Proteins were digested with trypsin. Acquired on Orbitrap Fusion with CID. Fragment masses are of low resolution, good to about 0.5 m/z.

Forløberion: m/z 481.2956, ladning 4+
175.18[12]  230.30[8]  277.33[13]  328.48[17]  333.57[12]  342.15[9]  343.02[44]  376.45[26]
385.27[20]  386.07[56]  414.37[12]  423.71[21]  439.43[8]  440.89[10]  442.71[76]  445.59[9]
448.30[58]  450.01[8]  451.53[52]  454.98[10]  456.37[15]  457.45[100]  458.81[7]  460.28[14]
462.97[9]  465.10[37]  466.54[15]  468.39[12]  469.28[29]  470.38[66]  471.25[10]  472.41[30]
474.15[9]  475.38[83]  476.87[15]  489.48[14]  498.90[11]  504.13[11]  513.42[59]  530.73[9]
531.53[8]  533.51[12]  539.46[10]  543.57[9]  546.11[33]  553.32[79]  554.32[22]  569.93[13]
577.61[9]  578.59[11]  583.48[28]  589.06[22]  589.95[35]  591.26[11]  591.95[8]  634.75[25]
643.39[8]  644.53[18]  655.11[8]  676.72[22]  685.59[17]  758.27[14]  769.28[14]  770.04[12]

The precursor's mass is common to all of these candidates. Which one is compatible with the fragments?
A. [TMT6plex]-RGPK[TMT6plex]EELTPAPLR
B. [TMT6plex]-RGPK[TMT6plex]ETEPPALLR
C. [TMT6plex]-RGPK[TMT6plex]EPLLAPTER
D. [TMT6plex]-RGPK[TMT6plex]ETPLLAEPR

A, [TMT6plex]-RGPK[TMT6plex]EELTPAPLR.

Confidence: 98%
Peak identities:
m/z 175.18: y1
m/z 385.27: y3
m/z 386.07: b1 or b6(3+)
m/z 456.37: y4
m/z 457.45: b8(3+)
m/z 476.87: p-H2O(4+)
m/z 553.32: y5
m/z 554.32: y5 13C
m/z 578.59: b6(2+)
m/z 685.59: b8(2+)